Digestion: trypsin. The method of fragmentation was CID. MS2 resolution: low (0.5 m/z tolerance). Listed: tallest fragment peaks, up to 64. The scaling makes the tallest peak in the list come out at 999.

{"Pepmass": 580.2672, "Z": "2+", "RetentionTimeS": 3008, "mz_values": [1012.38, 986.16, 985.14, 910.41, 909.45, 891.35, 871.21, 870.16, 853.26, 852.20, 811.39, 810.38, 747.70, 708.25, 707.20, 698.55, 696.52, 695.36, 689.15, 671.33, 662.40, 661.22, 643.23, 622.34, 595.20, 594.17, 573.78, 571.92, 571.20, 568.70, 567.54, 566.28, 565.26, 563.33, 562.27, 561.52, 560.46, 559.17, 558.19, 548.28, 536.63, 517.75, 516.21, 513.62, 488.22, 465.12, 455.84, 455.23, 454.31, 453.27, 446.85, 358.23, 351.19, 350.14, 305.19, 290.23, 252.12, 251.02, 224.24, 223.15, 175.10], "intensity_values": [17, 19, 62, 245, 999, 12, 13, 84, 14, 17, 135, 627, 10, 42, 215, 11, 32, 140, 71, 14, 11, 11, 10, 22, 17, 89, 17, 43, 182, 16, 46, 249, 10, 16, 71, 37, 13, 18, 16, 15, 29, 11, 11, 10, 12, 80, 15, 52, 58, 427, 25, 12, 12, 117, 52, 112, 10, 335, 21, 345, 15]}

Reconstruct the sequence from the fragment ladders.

Precursor m/z 580.2672 at 2+ works out to 1158.520 Da neutral mass.

y ladder, read from the C-terminal end, beginning with water plus a proton (19.018):
y2 290.23: +271.21 = a gap, perhaps D + R
y3 453.27: +163.04 = Y
y4 566.28: +113.01 = L/I
y5 695.36: +129.08 = E
y6 810.38: +115.02 = D
y7 909.45: +99.07 = V
Step from the final y ion to the whole peptide (MH+): 250.08 = a gap, perhaps C + F, or C + M(+15.99), or H + L/I, or S + Y

The b series goes from the N-terminus, and its starting value is a proton (1.007):
b2 251.02: +250.01 = a gap, perhaps C + F, or C + M(+15.99), or H + L/I, or S + Y
b3 350.14: +99.12 = V
b4 465.12: +114.98 = D
b5 594.17: +129.05 = E
b6 707.20: +113.03 = L/I
b7 870.16: +162.96 = Y
b8 985.14: +114.98 = D
The last b ion falls 156.38 short of MH+ minus water, which corresponds to R

Result: <gap 250.01>VDELYDR, incomplete where a mass is shown. L stands for leucine or isoleucine, which have the same mass.

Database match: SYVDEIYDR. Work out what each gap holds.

250.01 Da is SY, whose residues add up to 250.095.
Peptide mass: 1158.519 Da (calculated).

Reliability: 0.99
Marked peaks:
223.15 a2
251.02 b2
290.23 y2
350.14 b3
351.19 b3 isotope
453.27 y3
454.31 y3 isotope
465.12 b4
536.63 y8^2+
566.28 y4
571.20 p-H2O^2+
594.17 b5
595.20 b5 isotope
689.15 b6-H2O
695.36 y5
696.52 y5 isotope
707.20 b6
708.25 b6 isotope
810.38 y6
811.39 y6 isotope
870.16 b7
871.21 b7 isotope
909.45 y7
910.41 y7 isotope
985.14 b8
986.16 b8 isotope